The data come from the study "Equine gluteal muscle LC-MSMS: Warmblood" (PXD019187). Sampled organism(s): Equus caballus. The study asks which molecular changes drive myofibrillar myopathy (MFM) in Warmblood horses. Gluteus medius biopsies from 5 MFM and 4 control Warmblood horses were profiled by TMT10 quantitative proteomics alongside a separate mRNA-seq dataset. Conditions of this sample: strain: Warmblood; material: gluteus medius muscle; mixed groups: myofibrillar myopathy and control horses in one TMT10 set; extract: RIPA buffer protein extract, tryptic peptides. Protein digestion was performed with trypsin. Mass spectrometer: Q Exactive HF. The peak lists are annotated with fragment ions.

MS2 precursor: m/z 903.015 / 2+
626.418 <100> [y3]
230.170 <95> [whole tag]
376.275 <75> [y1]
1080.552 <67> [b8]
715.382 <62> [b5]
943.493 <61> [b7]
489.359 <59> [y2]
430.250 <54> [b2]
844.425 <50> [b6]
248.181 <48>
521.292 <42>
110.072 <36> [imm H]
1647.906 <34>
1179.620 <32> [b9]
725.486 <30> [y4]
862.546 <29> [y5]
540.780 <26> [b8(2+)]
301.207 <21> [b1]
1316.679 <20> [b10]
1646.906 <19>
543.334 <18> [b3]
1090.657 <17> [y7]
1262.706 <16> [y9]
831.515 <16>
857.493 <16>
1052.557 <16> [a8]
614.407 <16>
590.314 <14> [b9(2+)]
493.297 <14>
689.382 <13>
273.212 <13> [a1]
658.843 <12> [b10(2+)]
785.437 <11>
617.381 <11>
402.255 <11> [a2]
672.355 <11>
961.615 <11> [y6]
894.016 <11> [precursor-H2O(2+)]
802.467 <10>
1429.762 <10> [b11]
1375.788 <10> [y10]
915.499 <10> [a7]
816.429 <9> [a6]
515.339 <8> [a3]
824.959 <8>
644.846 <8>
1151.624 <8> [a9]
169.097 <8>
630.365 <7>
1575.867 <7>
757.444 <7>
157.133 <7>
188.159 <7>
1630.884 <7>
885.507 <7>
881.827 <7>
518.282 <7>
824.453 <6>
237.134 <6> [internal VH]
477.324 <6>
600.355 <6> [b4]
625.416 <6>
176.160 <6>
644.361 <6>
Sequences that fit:
#1 [TMT6plex]-AEIGDEVHVHLK[TMT6plex] (firm, 99%)
Modifications: a TMT 6/10/11-plex tag on the N-terminus and a TMT 6/10/11-plex tag on K12 | Theoretical neutral mass: 1804.0249 Da | Explained intensity: 73% | Bonds covered: 11 of 11 | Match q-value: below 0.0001 | Measured neutral mass: 1804.015 Da | Stretches of unproven order: none